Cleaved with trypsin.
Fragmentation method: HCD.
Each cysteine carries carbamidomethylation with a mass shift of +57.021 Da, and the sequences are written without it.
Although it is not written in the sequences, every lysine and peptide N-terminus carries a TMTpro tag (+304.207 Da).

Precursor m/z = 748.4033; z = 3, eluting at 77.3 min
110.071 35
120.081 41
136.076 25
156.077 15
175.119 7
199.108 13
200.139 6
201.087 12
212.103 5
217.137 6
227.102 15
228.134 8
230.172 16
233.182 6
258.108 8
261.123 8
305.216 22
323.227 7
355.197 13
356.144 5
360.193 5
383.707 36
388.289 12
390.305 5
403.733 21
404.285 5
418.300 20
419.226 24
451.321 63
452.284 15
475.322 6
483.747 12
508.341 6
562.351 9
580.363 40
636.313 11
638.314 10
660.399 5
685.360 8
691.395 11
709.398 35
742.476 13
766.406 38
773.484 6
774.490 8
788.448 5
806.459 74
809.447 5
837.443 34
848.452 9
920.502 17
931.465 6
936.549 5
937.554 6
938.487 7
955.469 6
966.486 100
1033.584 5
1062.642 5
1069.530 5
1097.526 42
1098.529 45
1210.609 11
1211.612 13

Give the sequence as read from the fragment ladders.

Given a precursor m/z of 748.4033 and a charge of 3+, the neutral mass equals 2242.188 Da.

y ladder (C-terminus first), start = water + proton (19.018):
y1 451.321: +432.303 = K(+304.21)
y2 580.363: +129.042 = E
y4 806.459: +226.096 = maybe E + P; order not shown
y5 920.502: +114.043 = N
y6 1033.584: +113.082 = L/I
Step from the last y ion to MH+: 1209.61 = an unread stretch

b ladder as read from the N-terminus, with a proton (1.007) as the base:
b1 452.284: +451.277 = F with the terminal +304.21
b 766.406: +314.122 = maybe Q + W; order not shown
b 837.443: +71.037 = A
b 966.486: +129.043 = E
b 1097.526: +131.040 = M
b 1210.609: +113.083 = L/I

Reading, N- to C-terminus: F[314.122 Da]AEMLLN[226.096 Da]EK (unresolved stretches are given as masses). Each L may be isoleucine.

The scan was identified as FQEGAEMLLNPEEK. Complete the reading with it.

- QEG: calculated 314.123, observed 314.122
- PE: calculated 226.095, observed 226.096
Whole peptide: calculated 2242.180 Da, measured 2242.188.

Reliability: 0.99
Fragment assignments: 451.32: y1; 580.36: y2; 806.46: y4; 403.73: y4²⁺; 920.50: y5; 1033.58: y6; 452.28: b1; 766.41: b4; 837.44: b5; 966.49: b6; 1097.53: b7; 1210.61: b8; 562.35: y2-H2O; 691.40: y3-H2O; 788.45: y4-H2O; 809.45: a5; 938.49: a6; 1069.53: a7; 199.11: internal PE-CO; 200.14: internal LN-CO; 201.09: internal AE; 212.10: internal NP; 227.10: internal PE; 228.13: internal LN; 258.11: internal QE; 356.14: internal PEE; 120.08: imm F; 305.22: whole tag; 1098.53: b7 iso1; 1211.61: b8 iso1